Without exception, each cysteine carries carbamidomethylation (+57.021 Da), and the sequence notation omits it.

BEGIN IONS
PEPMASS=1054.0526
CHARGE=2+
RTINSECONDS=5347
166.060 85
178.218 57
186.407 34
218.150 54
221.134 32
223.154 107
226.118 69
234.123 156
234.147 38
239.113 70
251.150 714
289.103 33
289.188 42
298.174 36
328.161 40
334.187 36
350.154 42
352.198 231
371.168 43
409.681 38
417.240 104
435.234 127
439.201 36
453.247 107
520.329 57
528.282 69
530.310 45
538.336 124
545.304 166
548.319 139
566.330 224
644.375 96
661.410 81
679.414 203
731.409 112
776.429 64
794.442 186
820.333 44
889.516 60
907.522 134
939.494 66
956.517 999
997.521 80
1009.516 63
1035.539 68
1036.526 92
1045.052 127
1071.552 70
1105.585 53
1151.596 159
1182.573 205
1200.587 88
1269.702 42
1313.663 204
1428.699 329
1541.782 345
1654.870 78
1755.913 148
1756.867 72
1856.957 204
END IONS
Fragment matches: 218.15 (y2+), 289.19 (y3+), 417.24 (y4+), 545.30 (y5+), 644.38 (y6+), 731.41 (y7+), 956.52 (y9+), 1071.55 (y10+), 1200.59 (y11+), 1313.66 (y12+), 1428.70 (y13+), 1541.78 (y14+), 1654.87 (y15+), 1755.91 (y16+), 1856.96 (y17+), 997.52 (y18++), 251.15 (b2+), 352.20 (b3+), 453.25 (b4+), 566.33 (b5+), 679.41 (b6+), 794.44 (b7+), 907.52 (b8+), 1151.60 (b10+), 528.28 (y5-NH3+), 939.49 (y9-NH3+), 1182.57 (y11-H2O+), 334.19 (b3-H2O+), 435.23 (b4-H2O+), 548.32 (b5-H2O+), 661.41 (b6-H2O+), 776.43 (b7-H2O+), 889.52 (b8-H2O+), 223.15 (a2+), 538.34 (a5+), 1045.05 (parent-H2O++), 226.12 (int. PQ), 239.11 (int. HT), 328.16 (int. QQA)
Match: LHTTLLDIT[Formyl]DPQSVQQAAK 90%
PTMs: formylation on T9 | Elemental formula: C91H151N25O32 | Precursor mass error: -2.4 ppm | Bond coverage: 16 of 18 | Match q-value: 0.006 | Source protein: Retinol dehydrogenase 5 (RDH5, Q92781) | Position in protein: 76-94 | Protein's organism: Homo sapiens | Observed mass: 2106.091 Da

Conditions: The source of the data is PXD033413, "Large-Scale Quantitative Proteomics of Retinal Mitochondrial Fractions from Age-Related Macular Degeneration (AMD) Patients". This sample is of Homo sapiens origin. Protease used: trypsin. These spectra were measured on Orbitrap Fusion Lumos.